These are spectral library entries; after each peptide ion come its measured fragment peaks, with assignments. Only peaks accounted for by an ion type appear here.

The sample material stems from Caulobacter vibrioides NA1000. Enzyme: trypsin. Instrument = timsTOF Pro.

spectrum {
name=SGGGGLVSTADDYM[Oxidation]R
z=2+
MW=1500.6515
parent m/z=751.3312
(259.1056,0.073) = b4, (298.1141,0.121) = b5-H2O, (316.1234,0.140) = b5, (401.2145,0.634) = a6, (411.2032,0.196) = b6-H2O
(429.2106,0.922) = b6, (485.2178,0.155) = y3, (510.2690,0.437) = b7-H2O, (528.2752,0.822) = b7, (597.3047,0.073) = b8-H2O
(600.2422,0.130) = y4, (679.3015,0.068) = y13^2+, (715.2767,0.115) = y5, (742.3226,0.241) = precursor-H2O^2+, (769.3933,0.098) = b10-H2O
(887.3452,0.146) = y7, (974.3896,1.000) = y8, (1017.4420,0.069) = b12, (1073.4636,0.545) = y9, (1186.5283,0.082) = y10
(1501.6605,0.928) = precursor
}
Estimated probability: 99%

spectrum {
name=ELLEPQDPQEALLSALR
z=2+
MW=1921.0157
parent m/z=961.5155
(225.1247,0.019) = b2-H2O, (226.1183,0.037) = internal-PQ, (243.1343,0.072) = b2, (288.2020,0.022) = y2, (338.2094,0.061) = b3-H2O
(340.1875,0.034) = internal-LEP, (341.1465,0.134) = internal-PQD, (356.2172,0.134) = b3, (359.2392,0.052) = y3, (446.2732,0.104) = y4
(457.2628,0.039) = a4, (467.2510,0.023) = b4-H2O, (470.1869,0.045) = internal-EPQD, (485.2555,0.115) = b4, (549.3259,0.025) = y10^2+
(559.3549,0.172) = y5, (672.4399,0.021) = y6, (710.3686,0.066) = b6, (743.4752,0.065) = y7, (825.3992,0.074) = b7
(872.5210,0.024) = y8, (953.0139,0.049) = precursor-NH3^2+, (1000.5631,0.019) = y9, (1097.6300,0.170) = y10, (1212.6442,0.031) = y11
(1419.7489,0.047) = y13-H2O, (1437.7687,1.000) = y13, (1566.8053,0.129) = y14, (1679.8983,0.082) = y15
}
Estimated probability: 99%